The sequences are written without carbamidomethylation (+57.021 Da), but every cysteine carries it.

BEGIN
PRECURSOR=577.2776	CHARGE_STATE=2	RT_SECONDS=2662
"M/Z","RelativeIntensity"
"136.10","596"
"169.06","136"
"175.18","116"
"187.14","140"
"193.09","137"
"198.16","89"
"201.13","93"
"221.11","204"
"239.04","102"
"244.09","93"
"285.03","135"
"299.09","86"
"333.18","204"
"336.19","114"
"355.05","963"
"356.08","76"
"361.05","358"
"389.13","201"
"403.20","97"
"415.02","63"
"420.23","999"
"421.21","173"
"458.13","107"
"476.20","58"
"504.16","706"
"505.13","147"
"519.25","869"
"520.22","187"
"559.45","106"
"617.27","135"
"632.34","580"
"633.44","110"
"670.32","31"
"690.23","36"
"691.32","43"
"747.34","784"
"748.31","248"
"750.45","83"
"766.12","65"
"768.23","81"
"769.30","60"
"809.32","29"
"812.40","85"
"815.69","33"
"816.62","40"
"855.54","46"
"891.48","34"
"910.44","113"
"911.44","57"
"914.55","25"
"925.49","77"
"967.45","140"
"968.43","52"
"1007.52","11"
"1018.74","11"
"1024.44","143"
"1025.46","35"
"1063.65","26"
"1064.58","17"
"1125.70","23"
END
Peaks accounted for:
* 136.10 = Imm-Y
* 169.06 = b2-H2O
* 175.18 = y1
* 187.14 = b2
* 244.09 = b3
* 333.18 = y3
* 389.13 = b4-H2O
* 403.20 = y4-NH3
* 420.23 = y4
* 421.21 = y4 M+1
* 504.16 = b5-H2O
* 505.13 = b5-H2O M+1
* 519.25 = y5
* 520.22 = y5 M+1
* 617.27 = b6-H2O
* 632.34 = y6
* 633.44 = y6 M+1
* 747.34 = y7
* 748.31 = y7 M+1
* 910.44 = y8
* 911.44 = y8 M+1
* 967.45 = y9
* 968.43 = y9 M+1
* 1007.52 = y10-NH3
* 1024.44 = y10
* 1025.46 = y10 M+1
What it could be: {"EGGYDLVSGTR": 0.99}
Mods: none; Monoisotopic mass: 1152.5411 Da; Error: -0.4 ppm; Intensity explained: 67%; Bond coverage: 9 of 10; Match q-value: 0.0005; From protein: Dolichol-phosphate mannosyltransferase subunit 1 (dpm1, Q6DEJ9); Protein positions: 127-137; Precursor neutral mass: 1152.541 Da

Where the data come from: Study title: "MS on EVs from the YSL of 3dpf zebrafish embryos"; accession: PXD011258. Organism: Danio rerio. Experimental condition: material: extracellular vesicles. Cleavage enzyme: trypsin. Data were collected with HCD fragmentation on LTQ Orbitrap. Expect fragment mass errors of up to 0.5 m/z.